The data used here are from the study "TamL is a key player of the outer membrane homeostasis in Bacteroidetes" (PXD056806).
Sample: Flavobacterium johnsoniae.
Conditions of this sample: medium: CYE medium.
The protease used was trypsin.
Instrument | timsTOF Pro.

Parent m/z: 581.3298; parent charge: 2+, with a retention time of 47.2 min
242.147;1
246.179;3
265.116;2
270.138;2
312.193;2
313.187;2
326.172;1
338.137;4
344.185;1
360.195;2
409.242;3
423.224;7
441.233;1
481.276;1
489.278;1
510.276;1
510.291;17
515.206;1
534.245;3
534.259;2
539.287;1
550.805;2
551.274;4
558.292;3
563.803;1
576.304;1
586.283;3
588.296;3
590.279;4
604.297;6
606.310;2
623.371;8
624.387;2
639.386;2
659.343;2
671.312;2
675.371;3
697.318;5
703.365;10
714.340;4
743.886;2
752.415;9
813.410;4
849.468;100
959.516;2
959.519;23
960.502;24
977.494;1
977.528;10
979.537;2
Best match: ALQPEITYVK [high, 99%]
Error: +0.8 ppm | Backbone bonds with an ion: 7 of 9 | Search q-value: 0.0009 | Measured neutral mass: 1160.645 Da | Cleavage: one end was not made by the enzyme
Fragment matches: 242.147 [int(LQ)] | 246.179 [y(2)] | 265.116 [int(TY)] | 312.193 [y(5)(2+)] | 313.187 [b(3)] | 409.242 [y(3)] | 441.233 [int(PEIT)] | 489.278 [y(8)(2+)] | 510.291 [y(4)] | 539.287 [b(5)] | 604.297 [int(PEITY)] | 623.371 [y(5)] | 703.365 [int(PEITYV)] | 752.415 [y(6)] | 849.468 [y(7)] | 959.519 [y(8)-18] | 960.502 [y(8)-17] | 977.528 [y(8)]